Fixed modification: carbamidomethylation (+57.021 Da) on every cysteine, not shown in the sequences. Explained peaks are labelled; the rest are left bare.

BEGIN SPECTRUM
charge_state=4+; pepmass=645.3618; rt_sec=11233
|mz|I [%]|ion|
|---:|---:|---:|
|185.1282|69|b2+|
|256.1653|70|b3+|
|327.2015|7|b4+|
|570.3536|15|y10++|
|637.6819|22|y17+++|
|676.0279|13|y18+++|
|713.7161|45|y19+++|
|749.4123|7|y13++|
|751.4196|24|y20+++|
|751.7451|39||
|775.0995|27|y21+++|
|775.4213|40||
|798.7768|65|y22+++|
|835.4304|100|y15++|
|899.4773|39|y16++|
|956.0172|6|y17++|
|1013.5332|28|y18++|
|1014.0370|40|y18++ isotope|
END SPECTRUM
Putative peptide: ALAAIIDLKGDNEDQNVGIALLRR (fairly high)
Modifications: none; Calculated monoisotopic mass: 2577.4238 Da; Precursor error: -2.2 ppm; Share of listed intensity explained: 88%; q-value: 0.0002; Source protein: Chaperonin GroEL (groEL, Q88N55); Taxon: Pseudomonas putida; Precursor neutral mass: 2577.418 Da; Order taken from the database: A1-L2, G10-D11, N12-D14, Q15-R24

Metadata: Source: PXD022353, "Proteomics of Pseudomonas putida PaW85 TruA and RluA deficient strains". The sample material stems from Pseudomonas putida KT2440. Conditions of this sample: strain: PaW85 (KT2440 isogenic); material: whole cells; genotype: rluA deletion; medium: M9 glucose + casamino acids; time: mid-log phase. The proteins underwent trypsin digestion. The instrument was LTQ Orbitrap XL.